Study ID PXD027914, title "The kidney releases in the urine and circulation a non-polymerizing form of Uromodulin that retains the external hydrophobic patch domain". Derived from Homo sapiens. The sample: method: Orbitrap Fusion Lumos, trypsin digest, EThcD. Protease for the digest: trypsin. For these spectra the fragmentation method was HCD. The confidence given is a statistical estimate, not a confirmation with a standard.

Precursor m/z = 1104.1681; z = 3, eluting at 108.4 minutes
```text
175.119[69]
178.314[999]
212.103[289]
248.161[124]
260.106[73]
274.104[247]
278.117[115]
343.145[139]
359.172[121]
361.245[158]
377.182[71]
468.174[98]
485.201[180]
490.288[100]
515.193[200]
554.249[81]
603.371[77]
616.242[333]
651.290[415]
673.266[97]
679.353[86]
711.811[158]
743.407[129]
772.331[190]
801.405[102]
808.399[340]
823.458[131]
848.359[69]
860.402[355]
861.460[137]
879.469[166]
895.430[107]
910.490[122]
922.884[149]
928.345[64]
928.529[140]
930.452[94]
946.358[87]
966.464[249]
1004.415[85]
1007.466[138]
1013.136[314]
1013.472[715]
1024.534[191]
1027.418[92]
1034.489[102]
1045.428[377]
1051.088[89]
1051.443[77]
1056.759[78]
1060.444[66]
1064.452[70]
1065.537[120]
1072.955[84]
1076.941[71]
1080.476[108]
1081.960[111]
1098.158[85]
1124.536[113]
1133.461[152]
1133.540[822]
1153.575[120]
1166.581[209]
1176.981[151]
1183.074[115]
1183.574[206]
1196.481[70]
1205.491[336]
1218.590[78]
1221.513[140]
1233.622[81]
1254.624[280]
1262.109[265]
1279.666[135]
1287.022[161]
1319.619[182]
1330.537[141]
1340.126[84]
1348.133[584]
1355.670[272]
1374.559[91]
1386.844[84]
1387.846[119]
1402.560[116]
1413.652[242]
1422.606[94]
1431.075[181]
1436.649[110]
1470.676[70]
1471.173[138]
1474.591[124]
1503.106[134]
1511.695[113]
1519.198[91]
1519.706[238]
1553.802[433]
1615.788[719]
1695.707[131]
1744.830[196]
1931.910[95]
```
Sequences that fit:
  TGDPNMGDSAVPTHWEPYTTENSGYLEITK, probability 99%
Monoisotopic mass: 3309.4772 Da; Error: +1.6 ppm; Intensity explained: 55%; Source protein: Bile salt-activated lipase (CEL, P19835); Protein positions: 494-523; Protein's organism: Homo sapiens; Observed mass: 3309.482 Da; Order not fixed by the main ion series: T1-D3, P12-T13, H14-W15, P17-Y18, G24-Y25, T29-K30
Ion assignments: 212.103 -> int(PN); 248.161 -> y(2); 274.104 -> b(3); 343.145 -> int(PNM); 361.245 -> y(3); 468.174 -> b(5)-NH3; 485.201 -> b(5); 490.288 -> y(4); 515.193 -> int(PNMGD); 603.371 -> y(5); 616.242 -> b(6); 651.290 -> int(PTHWE); 673.266 -> b(7); 808.399 -> y(14)^2; 823.458 -> y(7); 848.359 -> b(16)^2; 910.490 -> y(8); 928.345 -> b(10)-H2O; 946.358 -> b(10); 1013.136 -> y(27)^3; 1013.472 -> y(27)^3 iso1; 1024.534 -> y(9); 1027.418 -> b(11)-H2O; 1034.489 -> y(17)^2; 1045.428 -> b(11); 1098.158 -> parent-H2O^3; 1124.536 -> y(19)-H2O^2; 1133.540 -> y(19)^2; 1153.575 -> y(10); 1183.074 -> y(20)^2; 1183.574 -> y(20)^2 iso1; 1218.590 -> y(21)^2; 1254.624 -> y(11); 1262.109 -> y(22)^2; 1319.619 -> y(23)^2; 1348.133 -> y(24)^2; 1355.670 -> y(12); 1413.652 -> y(25)^2; 1470.676 -> y(26)^2; 1471.173 -> y(26)^2 iso1; 1519.198 -> y(27)^2; 1519.706 -> y(27)^2 iso1; 1615.788 -> y(14); 1695.707 -> b(16); 1744.830 -> y(15)